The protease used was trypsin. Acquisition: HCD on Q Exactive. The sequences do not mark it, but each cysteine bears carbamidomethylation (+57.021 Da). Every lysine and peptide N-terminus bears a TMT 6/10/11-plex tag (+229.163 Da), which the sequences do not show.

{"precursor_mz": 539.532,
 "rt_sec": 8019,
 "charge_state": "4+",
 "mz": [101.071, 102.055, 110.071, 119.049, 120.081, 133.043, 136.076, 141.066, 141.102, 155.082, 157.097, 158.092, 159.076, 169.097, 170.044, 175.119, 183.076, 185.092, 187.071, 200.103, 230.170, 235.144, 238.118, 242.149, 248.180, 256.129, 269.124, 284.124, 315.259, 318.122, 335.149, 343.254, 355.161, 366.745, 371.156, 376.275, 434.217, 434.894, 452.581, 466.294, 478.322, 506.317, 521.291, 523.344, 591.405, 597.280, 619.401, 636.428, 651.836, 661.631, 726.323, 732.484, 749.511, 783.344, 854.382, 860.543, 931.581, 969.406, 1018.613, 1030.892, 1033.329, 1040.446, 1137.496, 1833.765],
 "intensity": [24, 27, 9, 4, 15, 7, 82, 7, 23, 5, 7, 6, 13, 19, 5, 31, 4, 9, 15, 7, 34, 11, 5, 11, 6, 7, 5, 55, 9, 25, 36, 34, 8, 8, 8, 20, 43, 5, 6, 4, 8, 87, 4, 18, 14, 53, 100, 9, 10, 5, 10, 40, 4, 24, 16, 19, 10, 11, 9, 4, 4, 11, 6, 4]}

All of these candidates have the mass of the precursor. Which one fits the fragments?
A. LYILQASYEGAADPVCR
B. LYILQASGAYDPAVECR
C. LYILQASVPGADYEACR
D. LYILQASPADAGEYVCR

Answer D: LYILQASPADAGEYVCR.

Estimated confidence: 0.99
Annotated peaks: 101.071 [Imm-Q], 102.055 [Imm-E], 133.043 [Imm-C(cam)], 136.076 [Imm-Y], 141.066 [int(AS-H2O)], 141.102 [int(PA-CO)], 157.097 [int(SP-CO)], 158.092 [y1-NH3], 159.076 [int(AS)], 169.097 [int(PA)], 175.119 [y1], 185.092 [int(SP)], 187.071 [int(AD)], 200.103 [int(QA)], 230.170 [intact tag], 238.118 [int(ASP-H2O)], 242.149 [int(LQ)], 256.129 [int(ASP)], 284.124 [int(PAD)], 315.259 [a1], 318.122 [y2-NH3], 335.149 [y2], 343.254 [b1], 355.161 [int(PADA)], 371.156 [int(SPAD)], 434.217 [y3], 478.322 [a2], 506.317 [b2], 591.405 [a3], 597.280 [y4], 619.401 [b3], 726.323 [y5], 732.484 [b4], 783.344 [y6], 854.382 [y7], 860.543 [b5], 931.581 [b6], 969.406 [y8], 1018.613 [b7], 1040.446 [y9], 1137.496 [y10]